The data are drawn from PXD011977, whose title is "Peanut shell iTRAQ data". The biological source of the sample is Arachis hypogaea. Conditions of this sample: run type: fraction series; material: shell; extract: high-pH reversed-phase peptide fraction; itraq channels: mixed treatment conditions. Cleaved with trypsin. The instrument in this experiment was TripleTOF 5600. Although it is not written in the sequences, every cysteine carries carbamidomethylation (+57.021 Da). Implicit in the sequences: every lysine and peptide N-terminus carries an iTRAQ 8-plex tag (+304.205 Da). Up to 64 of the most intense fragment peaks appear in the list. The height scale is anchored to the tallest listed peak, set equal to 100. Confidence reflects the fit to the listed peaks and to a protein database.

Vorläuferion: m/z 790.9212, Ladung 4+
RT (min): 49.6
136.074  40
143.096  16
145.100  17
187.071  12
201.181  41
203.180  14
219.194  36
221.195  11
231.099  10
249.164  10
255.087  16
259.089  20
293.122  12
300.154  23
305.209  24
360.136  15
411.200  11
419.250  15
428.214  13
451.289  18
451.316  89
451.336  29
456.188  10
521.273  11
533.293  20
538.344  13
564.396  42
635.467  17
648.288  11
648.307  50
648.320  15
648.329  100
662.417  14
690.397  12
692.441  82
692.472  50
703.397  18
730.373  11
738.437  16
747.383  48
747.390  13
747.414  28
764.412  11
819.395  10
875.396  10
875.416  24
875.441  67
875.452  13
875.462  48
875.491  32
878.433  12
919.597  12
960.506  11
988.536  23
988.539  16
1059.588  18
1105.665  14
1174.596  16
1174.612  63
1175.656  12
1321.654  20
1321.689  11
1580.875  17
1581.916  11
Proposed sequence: NNDVQLADFVETEYLGEQVGAIK
Reliability: 99%
Lower-ranked matches: -
Mods: only the fixed ones; Precursor mass error: +0.2 ppm; Share of listed intensity explained: 39%; Precursor neutral mass: 3159.656 Da
Explained peaks: immonium Y (136.074), int. LAD (300.154), whole tag (305.209), int. ETE (360.136), b1 (419.250), int. QLAD (428.214), y1 (451.316), b2 (533.293), y2 (564.396), b3 (648.329), y4 (692.472), b4-NH3 (730.373), b4 (747.390), y11-NH3 2+ (747.414), b5 (875.452), y6 (919.597), b6 (988.536), b7 (1059.588), y8 (1105.665), b8 (1174.596), b9 (1321.654)